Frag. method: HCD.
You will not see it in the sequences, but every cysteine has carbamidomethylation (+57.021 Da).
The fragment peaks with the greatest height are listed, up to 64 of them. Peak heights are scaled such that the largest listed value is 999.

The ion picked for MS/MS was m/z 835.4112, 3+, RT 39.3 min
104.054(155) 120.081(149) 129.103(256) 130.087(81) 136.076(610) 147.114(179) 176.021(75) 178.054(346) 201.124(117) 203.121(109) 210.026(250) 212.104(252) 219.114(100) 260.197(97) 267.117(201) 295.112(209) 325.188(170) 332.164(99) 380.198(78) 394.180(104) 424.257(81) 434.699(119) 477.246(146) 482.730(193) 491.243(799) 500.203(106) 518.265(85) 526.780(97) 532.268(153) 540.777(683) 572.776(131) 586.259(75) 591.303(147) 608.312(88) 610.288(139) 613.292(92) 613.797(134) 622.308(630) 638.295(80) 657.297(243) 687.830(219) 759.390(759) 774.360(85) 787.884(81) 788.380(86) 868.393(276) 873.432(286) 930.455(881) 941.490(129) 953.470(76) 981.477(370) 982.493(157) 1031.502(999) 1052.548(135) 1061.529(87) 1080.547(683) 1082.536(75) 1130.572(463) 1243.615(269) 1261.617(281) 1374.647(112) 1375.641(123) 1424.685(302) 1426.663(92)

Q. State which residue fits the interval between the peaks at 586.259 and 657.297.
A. The residue mass of alanine (A) is 71.037, which matches the gap of 71.038.

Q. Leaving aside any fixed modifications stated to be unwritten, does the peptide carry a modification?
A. The answer is no.

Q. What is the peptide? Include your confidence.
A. GDREQAPNLVYMVTGNPASDEIK (99%)

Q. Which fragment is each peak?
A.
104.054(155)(M immonium) 120.081(149)(?) 129.103(256)(y1-H2O) 130.087(81)(y1-NH3) 136.076(610)(Y immonium) 147.114(179)(y1) 176.021(75)(?) 178.054(346)(?) 201.124(117)(internal-VT) 203.121(109)(?) 210.026(250)(?) 212.104(252)(internal-PN) 219.114(100)(?) 260.197(97)(y2) 267.117(201)(internal-YM-CO) 295.112(209)(internal-YM) 325.188(170)(internal-PNL) 332.164(99)(internal-MVT) 380.198(78)(y7²⁺) 394.180(104)(internal-VYM) 424.257(81)(internal-PNLV) 434.699(119)(b8²⁺) 477.246(146)(?) 482.730(193)(b9-NH3²⁺) 491.243(799)(b9²⁺) 500.203(106)(internal-PASDE) 518.265(85)(?) 526.780(97)(?) 532.268(153)(b10-NH3²⁺) 540.777(683)(b10²⁺) 572.776(131)(?) 586.259(75)(b5) 591.303(147)(y5) 608.312(88)(?) 610.288(139)(?) 613.292(92)(?) 613.797(134)(b11-NH3²⁺) 622.308(630)(b11²⁺) 638.295(80)(?) 657.297(243)(b6) 687.830(219)(b12²⁺) 759.390(759)(y7) 774.360(85)(?) 787.884(81)(b14²⁺) 788.380(86)(b14²⁺+i) 868.393(276)(b8) 873.432(286)(y8) 930.455(881)(y9) 941.490(129)(?) 953.470(76)(?) 981.477(370)(b9) 982.493(157)(?) 1031.502(999)(y10) 1052.548(135)(a10) 1061.529(87)(?) 1080.547(683)(b10) 1082.536(75)(?) 1130.572(463)(y11) 1243.615(269)(b11) 1261.617(281)(y12) 1374.647(112)(b12) 1375.641(123)(b12+i) 1424.685(302)(y13) 1426.663(92)(?)

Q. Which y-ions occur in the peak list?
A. y1, y2, y5, y7, y8, y9, y10, y11, y12 and y13.

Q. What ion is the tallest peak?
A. For m/z 1031.502, the assignment is y10: the last 10 residues (TGNPASDEIK), charge 1+.

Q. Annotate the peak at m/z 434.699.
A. m/z 434.699, ion b8²⁺, the first 8 residues (GDREQAPN), charge 2+.